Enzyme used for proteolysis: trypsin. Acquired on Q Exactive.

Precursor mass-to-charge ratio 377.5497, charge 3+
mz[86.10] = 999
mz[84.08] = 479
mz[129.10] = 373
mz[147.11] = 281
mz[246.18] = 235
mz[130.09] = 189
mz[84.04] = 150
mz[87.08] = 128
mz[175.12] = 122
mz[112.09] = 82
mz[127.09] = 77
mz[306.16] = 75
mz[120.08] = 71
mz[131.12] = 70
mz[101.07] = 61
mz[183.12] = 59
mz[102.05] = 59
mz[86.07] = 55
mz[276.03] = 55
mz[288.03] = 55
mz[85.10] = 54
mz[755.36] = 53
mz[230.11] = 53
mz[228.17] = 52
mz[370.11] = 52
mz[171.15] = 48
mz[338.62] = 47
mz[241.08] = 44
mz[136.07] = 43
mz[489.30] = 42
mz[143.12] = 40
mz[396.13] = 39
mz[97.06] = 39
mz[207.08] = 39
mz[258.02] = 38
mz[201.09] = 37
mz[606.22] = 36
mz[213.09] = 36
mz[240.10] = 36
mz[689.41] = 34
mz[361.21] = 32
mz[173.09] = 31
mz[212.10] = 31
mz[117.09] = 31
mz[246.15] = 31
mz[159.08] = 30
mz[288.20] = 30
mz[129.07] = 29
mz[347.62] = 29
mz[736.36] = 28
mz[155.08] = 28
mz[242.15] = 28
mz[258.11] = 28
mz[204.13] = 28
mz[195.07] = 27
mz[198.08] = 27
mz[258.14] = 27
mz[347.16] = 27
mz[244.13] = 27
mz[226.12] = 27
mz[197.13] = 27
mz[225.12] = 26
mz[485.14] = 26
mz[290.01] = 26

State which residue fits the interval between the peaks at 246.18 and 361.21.
Peak-to-peak difference 115.03; matches aspartate (D), residue mass 115.03.

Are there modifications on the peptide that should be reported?
Nope.

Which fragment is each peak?
84.04 (Imm-E-H2O) | 84.08 (Imm-K-NH3) | 86.10 (Imm-L/I) | 101.07 (Imm-Q) | 102.05 (Imm-E) | 129.10 (y1-H2O) | 130.09 (y1-NH3) | 147.11 (y1) | 225.12 (b2-NH3) | 228.17 (y2-H2O) | 242.15 (b2) | 246.18 (y2) | 361.21 (y3) | 489.30 (y4) | 689.41 (y6)

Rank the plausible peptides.
IQEATVKDVK [99%]

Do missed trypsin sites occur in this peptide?
1 missed: after K7.

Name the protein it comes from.
Putative nitrite oxidoreductase, membrane subunit (NITMOv2_0740, A0A0K2G877), residues 79 to 88.